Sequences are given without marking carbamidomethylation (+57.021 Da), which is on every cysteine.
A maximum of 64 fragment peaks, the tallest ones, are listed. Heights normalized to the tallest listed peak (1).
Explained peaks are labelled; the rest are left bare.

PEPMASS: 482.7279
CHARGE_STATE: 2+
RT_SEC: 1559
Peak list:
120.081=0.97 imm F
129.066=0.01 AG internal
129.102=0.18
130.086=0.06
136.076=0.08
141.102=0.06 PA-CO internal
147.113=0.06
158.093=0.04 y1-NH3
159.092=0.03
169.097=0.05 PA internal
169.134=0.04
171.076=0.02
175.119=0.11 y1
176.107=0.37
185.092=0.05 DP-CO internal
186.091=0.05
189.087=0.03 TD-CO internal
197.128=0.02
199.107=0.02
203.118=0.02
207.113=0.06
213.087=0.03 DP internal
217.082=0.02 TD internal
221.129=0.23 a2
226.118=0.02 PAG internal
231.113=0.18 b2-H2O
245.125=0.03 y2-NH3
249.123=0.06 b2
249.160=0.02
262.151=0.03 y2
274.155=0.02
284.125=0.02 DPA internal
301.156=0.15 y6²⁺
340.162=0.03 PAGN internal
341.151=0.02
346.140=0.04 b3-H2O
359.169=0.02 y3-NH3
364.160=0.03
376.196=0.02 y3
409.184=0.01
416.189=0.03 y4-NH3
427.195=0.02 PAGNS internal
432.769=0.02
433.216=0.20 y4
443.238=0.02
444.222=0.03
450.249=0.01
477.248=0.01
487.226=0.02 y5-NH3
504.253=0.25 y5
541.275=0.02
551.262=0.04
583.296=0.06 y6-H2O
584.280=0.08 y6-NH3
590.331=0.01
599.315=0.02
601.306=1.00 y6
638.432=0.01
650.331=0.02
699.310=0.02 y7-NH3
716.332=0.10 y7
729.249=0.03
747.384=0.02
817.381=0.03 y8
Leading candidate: FTDPAGNSR (secure)
Explained intensity: 74%; Bonds covered: 8 of 8; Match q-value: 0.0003; Taxon: Treponema denticola; Neutral mass: 963.441 Da; Residues the ladder does not order: none

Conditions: The sample was obtained from Treponema denticola ATCC 35405. Experimental condition: strain: ATCC 35405. Protease for the digest: trypsin. Instrument: Q Exactive (fragmentation by HCD).